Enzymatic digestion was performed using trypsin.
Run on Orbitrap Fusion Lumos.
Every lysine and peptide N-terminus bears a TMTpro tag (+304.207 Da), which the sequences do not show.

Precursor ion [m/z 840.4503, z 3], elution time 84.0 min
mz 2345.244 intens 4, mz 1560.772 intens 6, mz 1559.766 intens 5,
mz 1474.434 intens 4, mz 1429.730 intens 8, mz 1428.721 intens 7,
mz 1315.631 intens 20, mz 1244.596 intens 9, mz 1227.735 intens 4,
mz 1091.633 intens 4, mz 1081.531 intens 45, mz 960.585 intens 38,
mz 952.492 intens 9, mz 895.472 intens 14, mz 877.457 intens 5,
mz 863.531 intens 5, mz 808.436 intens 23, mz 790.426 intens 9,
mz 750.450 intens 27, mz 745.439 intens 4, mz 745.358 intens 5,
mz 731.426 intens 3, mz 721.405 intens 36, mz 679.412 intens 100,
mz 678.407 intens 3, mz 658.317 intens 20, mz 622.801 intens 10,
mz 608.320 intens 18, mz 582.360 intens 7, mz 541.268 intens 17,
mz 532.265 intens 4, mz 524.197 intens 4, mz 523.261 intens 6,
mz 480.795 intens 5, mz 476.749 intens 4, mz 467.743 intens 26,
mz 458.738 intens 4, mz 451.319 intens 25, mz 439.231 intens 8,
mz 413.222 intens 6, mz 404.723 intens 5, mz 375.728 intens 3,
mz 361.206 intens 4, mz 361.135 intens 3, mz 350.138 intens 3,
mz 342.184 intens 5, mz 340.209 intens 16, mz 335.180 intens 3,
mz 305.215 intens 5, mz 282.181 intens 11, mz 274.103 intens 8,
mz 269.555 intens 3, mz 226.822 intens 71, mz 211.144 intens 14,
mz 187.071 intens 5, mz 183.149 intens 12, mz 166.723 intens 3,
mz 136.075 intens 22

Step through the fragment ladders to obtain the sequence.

For precursor m/z 840.4503 and charge 3+: neutral mass 2518.329 Da.

y series read C-terminus first; origin at water plus a proton (19.018):
y1 451.319: +432.301 = K(+304.21)
y2 582.360: +131.041 = M
y3 679.412: +97.052 = P
y4 750.450: +71.038 = A
y5 863.531: +113.081 = L/I
y6 960.585: +97.054 = P
y7 1091.633: +131.048 = M
Last y -> MH+ (whole peptide): 1427.70 = a gap, left open

The b ions, taken from the N-terminus, build up from a proton (1.007):
b(n) 608.320: +607.313 = a gap, left open
b(n) 721.405: +113.085 = L/I
b(n) 808.436: +87.031 = S
b(n) 895.472: +87.036 = S
b(n) 952.492: +57.020 = G
b(n) 1081.531: +129.039 = E
b(n) 1244.596: +163.065 = Y
b(n) 1315.631: +71.035 = A
b(n) 1428.721: +113.090 = L/I
b(n) 1559.766: +131.045 = M

So far the sequence reads {607.313}LSSGEYALMPLAPMK, with masses in place of the unread parts. I and L are not distinguished.

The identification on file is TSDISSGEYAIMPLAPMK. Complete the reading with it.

- [TMTpro]-TSD: calculated 607.314, observed 607.313
Its calculated mass is 2518.331 Da, and the precursor gives 2518.329.

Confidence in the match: secure, 99%
Marked peaks: y1 451.319; y2 582.360; y3 679.412; y3++ 340.209; y4 750.450; y4++ 375.728; y5 863.531; y6 960.585; y6++ 480.795; y7 1091.633; b3 608.320; b4 721.405; b5 808.436; b6 895.472; b7 952.492; b8 1081.531; b9 1244.596; b10 1315.631; b11 1428.721; b12 1559.766; b5-H2O 790.426; b6-H2O 877.457; int(PL-CO) 183.149; int(GE) 187.071; int(PL) 211.144; int(SGE) 274.103; int(PLA) 282.181; int(IMP) 342.184; int(SSGE) 361.135; int(AIMP) 413.222; imm(Y) 136.075; cleaved tag 305.215; b11 M+1 1429.730; b12 M+1 1560.772